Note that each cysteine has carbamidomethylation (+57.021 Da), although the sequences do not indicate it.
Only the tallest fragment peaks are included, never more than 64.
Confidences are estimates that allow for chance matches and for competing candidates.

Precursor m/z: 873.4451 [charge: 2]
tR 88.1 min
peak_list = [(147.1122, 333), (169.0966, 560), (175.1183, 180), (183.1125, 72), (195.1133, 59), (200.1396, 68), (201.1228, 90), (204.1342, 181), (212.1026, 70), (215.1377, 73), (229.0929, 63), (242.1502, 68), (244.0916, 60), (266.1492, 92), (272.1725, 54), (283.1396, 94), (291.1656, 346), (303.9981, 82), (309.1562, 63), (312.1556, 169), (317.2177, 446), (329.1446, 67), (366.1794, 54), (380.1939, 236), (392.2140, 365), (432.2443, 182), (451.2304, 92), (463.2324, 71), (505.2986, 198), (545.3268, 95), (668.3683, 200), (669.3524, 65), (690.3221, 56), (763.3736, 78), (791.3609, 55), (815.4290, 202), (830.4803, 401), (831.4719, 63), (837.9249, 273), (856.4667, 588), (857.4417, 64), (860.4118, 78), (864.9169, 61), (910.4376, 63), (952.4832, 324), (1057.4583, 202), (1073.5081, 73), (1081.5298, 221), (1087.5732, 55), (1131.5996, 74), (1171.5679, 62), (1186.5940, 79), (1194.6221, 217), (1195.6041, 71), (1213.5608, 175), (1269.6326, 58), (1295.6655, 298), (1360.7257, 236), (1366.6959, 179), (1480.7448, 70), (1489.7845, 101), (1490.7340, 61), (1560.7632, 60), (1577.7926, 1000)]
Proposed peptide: APPNATLEHFYLTSGK - 0.99
Calculated mass: 1744.8784 Da; Precursor mass error: -1.6 ppm; Bonds covered: 15 of 15; Species: Homo sapiens; Neutral mass: 1744.876 Da; Stretches of unproven order: none
Fragment assignments:
- 147.1122: y1
- 169.0966: b2
- 195.1133: int PP
- 204.1342: y2
- 212.1026: int PN
- 215.1377: int TL
- 266.1492: b3
- 283.1396: int PNA
- 291.1656: y3
- 309.1562: int PPN
- 380.1939: b4
- 392.2140: y4
- 451.2304: b5
- 505.2986: y5
- 668.3683: y6
- 763.3736: b14-17^2
- 815.4290: y7
- 837.9249: y15^2
- 952.4832: y8
- 1081.5298: y9
- 1194.6221: y10
- 1295.6655: y11
- 1366.6959: y12
- 1480.7448: y13
- 1560.7632: y14-17
- 1577.7926: y14

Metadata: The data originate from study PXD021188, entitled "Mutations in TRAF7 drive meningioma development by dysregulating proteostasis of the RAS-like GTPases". Biological source: Homo sapiens. Sample details: material: primary meningeal cells; extract: tryptic digest, total proteome. The proteins were cleaved with trypsin. These spectra were measured on Q Exactive HF.